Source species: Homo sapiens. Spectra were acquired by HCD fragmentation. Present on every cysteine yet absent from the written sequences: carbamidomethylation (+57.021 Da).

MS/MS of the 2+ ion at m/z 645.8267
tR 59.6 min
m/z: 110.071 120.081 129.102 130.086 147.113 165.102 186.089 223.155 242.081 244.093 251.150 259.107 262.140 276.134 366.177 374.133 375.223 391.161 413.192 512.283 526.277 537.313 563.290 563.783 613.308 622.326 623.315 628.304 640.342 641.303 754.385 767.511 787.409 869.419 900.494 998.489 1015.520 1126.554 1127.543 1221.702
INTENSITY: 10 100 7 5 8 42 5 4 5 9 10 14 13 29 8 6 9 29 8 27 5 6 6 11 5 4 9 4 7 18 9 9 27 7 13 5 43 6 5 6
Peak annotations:
147.113,y1 +K
262.140,y2 +D
375.223,y3 +L
512.283,y4 +H
640.342,y5 +Q
787.409,y6 +F
900.494,y7 +I
1015.520,y8 +D
276.134,b2 +FQ
391.161,b3 +D
129.102,y1-H2O
130.086,y1-NH3
622.326,y5-H2O
623.315,y5-NH3
998.489,y8-NH3
1126.554,y9-NH3
563.290,y9-H2O²⁺
563.783,y9-NH3²⁺
259.107,b2-NH3
374.133,b3-NH3
223.155,internal HL-CO
244.093,internal QD
251.150,internal HL
366.177,internal HLD
413.192,internal FQH
526.277,internal IFQH
110.071,immonium H
120.081,immonium F
Suggested sequence: FQDIFQHLDK, probability 0.99
Modifications: none; Precursor mass error: -1.2 ppm; From protein: Multiple inositol polyphosphate phosphatase 1 (MINPP1, Q9UNW1); Protein's organism: Homo sapiens; Measured neutral mass: 1289.639 Da